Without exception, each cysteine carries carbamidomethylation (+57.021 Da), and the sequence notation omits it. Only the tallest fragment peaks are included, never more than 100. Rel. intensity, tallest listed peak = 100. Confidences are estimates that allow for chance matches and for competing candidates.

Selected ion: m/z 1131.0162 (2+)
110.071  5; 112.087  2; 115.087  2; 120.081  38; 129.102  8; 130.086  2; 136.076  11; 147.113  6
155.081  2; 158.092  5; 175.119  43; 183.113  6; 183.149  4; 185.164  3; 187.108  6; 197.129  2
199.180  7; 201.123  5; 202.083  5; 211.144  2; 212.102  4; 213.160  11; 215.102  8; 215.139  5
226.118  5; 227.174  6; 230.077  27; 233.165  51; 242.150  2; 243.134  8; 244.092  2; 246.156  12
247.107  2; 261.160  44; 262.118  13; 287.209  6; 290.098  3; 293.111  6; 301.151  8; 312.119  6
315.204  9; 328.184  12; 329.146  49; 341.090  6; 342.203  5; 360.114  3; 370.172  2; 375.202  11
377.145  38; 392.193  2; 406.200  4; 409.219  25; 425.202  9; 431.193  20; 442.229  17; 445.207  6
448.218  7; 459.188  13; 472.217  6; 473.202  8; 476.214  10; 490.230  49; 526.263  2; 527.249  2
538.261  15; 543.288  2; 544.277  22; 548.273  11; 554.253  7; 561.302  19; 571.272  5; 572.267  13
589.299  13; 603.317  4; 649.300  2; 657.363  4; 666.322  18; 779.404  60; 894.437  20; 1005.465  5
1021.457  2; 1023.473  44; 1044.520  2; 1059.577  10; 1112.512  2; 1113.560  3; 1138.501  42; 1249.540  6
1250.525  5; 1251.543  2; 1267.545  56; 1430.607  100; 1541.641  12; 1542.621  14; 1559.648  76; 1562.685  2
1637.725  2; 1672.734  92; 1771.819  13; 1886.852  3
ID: LFNDVLEYEDEDLQEYAR
Confidence: very high, 99%
Also possible: -
Error: +0.3 ppm; Bond coverage: 16 of 17; Precursor neutral mass: 2260.018 Da
Ion assignments:
immonium R-NH3: 112.087
immonium F: 120.081
immonium Y: 136.076
y1-NH3: 158.092
y1: 175.119
int VL-CO: 185.164
int DV-CO: 187.108
int ND-CO: 202.083
int VL: 213.160
int DV: 215.102
int LE-CO: 215.139
int ND: 230.077
a2: 233.165
int LQ: 242.150
int LE: 243.134
y2: 246.156
b2: 261.160
int FN: 262.118
int EY: 293.111
int DVL: 328.184
int NDV: 329.146
int VLE: 342.203
b3: 375.202
int FND: 377.145
y3-NH3: 392.193
int LEY: 406.200
y3: 409.219
int NDVL: 442.229
b4-H2O: 472.217
b4-NH3: 473.202
int FNDV: 476.214
b4: 490.230
y4: 538.261
a5: 561.302
b5-NH3: 572.267
b5: 589.299
y5-NH3: 649.300
y5: 666.322
y6: 779.404
y7: 894.437
y8-H2O: 1005.465
y8: 1023.473
y9: 1138.501
y10-H2O: 1249.540
y10-NH3: 1250.525
y10: 1267.545
y11: 1430.607
y12-H2O: 1541.641
y12-NH3: 1542.621
y12: 1559.648
y13: 1672.734

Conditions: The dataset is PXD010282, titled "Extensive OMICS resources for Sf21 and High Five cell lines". Organisms in this study: Spodoptera frugiperda and Trichoplusia ni. Protease: trypsin. Fragment peaks have been charge-reduced to 1+ wherever their charge could be determined.